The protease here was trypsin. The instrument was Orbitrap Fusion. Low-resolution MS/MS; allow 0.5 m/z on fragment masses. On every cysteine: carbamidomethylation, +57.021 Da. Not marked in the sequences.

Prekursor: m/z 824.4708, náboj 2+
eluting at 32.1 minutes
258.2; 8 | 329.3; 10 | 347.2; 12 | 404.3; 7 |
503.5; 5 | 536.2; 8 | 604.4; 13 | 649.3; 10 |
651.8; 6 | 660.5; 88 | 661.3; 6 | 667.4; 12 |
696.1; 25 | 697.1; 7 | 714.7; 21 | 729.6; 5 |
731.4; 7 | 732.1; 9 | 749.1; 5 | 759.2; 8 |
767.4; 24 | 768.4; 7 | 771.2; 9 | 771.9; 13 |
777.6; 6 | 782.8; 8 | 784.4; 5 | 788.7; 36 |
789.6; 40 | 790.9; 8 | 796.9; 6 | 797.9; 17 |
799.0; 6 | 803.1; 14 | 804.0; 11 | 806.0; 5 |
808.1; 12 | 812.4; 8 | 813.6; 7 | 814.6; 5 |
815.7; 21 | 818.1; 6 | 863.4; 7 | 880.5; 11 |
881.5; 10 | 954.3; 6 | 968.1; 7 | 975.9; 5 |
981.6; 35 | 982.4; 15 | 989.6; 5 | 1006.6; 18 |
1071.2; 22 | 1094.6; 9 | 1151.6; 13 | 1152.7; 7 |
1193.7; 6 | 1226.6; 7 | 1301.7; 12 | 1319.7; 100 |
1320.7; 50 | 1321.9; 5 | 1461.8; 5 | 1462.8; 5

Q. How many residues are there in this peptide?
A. It has 17 residues.

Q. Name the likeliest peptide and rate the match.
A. SVAAPAGITLYTVGTVK
Estimated probability: 0.99
Other candidates: none in contention

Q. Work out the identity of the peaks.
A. 258.2: b3, 329.3: b4 or y3-H2O, 347.2: y3, 404.3: y4, 503.5: y5, 536.2: b7-H2O, 604.4: y6, 649.3: b8-H2O, 660.5: y13²⁺, 667.4: b8, 696.1: y14²⁺, 731.4: y15²⁺, 767.4: y7, 768.4: b9, 815.7: prec-H2O²⁺, 880.5: y8, 881.5: b10, 981.6: y9, 982.4: y9 13C, 1094.6: y10, 1151.6: y11, 1152.7: y11 13C, 1226.6: b13-H2O, 1301.7: b14, 1319.7: y13, 1320.7: y13 13C, 1461.8: y15, 1462.8: y15 13C

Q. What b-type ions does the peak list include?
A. b3, b8, b9, b10 and b14.